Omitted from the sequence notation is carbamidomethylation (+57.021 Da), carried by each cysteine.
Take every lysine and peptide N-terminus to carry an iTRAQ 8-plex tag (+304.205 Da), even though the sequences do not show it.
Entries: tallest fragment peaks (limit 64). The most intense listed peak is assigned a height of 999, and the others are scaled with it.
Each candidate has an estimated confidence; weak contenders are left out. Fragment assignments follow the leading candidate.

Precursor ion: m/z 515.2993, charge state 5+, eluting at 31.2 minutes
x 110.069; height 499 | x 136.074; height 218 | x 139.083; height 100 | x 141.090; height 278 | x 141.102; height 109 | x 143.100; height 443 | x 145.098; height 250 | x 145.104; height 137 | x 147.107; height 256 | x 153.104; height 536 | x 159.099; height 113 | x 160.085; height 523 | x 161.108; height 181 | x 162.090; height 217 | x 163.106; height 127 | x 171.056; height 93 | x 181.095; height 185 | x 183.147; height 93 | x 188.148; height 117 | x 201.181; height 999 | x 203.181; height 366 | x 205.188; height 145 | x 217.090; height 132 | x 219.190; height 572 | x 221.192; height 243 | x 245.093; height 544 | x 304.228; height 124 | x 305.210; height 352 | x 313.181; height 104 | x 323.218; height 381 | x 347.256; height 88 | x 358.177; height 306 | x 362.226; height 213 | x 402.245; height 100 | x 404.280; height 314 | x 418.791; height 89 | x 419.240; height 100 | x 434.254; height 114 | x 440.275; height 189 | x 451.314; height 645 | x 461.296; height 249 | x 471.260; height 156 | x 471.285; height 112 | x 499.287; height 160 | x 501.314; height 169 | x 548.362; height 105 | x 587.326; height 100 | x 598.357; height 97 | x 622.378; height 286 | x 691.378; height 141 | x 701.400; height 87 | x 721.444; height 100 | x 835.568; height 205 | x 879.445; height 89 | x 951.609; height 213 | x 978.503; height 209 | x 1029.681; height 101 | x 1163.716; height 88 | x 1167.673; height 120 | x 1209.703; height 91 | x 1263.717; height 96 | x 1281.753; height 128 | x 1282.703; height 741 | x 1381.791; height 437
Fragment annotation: 1282.703 = b6, 451.314 = y1, 305.210 = intact tag, 404.280 = b1, 622.378 = y3, 951.609 = b3, 691.378 = b7^2+, 1167.673 = b5, 721.444 = y4, 418.791 = b2^2+
Best candidate: VKDTDDVPM(ox)ILVGNK, probability 99%
Modified residues: oxidation on M9
Molecular formula: C92[13C]21H194N27[15N]3O34S
Monoisotopic mass: 2571.4710 Da
Explained intensity: 20%
Backbone bonds with an ion: 9 of 14
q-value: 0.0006
From protein: Ras-related protein Rap-1b (Rap1b, Q99JI6)
Residues: 103-117
Protein's organism: Mus musculus

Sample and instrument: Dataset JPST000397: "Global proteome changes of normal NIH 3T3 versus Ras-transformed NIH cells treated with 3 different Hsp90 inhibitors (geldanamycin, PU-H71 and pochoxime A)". Biological source: Mus musculus. Conditions of this sample: material: cultured fibroblast cells; time: 24 h treatment; medium: DMEM with 10% fetal bovine serum; mixed in run: normal NIH-3T3 and Ras-transformed NIH-3T3 cells treated with vehicle (DMSO), geldanamycin, PU-H71 or pochoxime A. The sample was digested using trypsin. Source instrument: TripleTOF 5600.